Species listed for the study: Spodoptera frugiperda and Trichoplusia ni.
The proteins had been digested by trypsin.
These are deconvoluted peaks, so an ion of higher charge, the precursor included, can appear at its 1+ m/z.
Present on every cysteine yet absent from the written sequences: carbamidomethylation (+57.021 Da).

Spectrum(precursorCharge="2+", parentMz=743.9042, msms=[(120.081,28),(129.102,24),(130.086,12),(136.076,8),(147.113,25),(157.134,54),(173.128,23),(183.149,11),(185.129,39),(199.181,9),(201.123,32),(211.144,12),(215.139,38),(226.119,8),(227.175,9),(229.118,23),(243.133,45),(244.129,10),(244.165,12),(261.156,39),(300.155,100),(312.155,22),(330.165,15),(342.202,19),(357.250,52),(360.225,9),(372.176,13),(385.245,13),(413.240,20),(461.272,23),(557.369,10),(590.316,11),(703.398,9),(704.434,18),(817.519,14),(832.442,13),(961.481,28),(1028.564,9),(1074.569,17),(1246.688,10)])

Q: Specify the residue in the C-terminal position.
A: Lysine (K)

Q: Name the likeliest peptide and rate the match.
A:
  ALDLLEELETVNK (confidence 99%)

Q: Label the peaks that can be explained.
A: 129.10: y1-H2O, 130.09: y1-NH3, 147.11: y1, 157.13: a2, 173.13: internal TV-CO, 185.13: b2, 199.18: internal LL-CO, 201.12: internal TV, 215.14: internal LE-CO, 227.18: internal LL, 229.12: internal LD, 243.13: internal LE, 244.13: y2-NH3, 261.16: y2, 300.16: b3, 312.16: internal ETV-H2O, 330.17: internal ETV, 342.20: internal LDL, 360.23: y3, 372.18: internal LEE, 385.25: a4, 413.24: b4, 461.27: y4, 590.32: y5, 703.40: y6, 832.44: y7, 961.48: y8, 1074.57: y9

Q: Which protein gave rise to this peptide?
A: Kinesin-related protein 4 (LOC118263352, A0A9R0F4D2, Spodoptera frugiperda), residues 1482 to 1494; it is shared, with other genes numbering 1.

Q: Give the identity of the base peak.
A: The signal at m/z 300.155 corresponds to b3, namely the first 3 residues (ALD), charge 1+.

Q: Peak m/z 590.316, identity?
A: m/z 590.316 is identified as y5, representing the last 5 residues (ETVNK), charge 1+.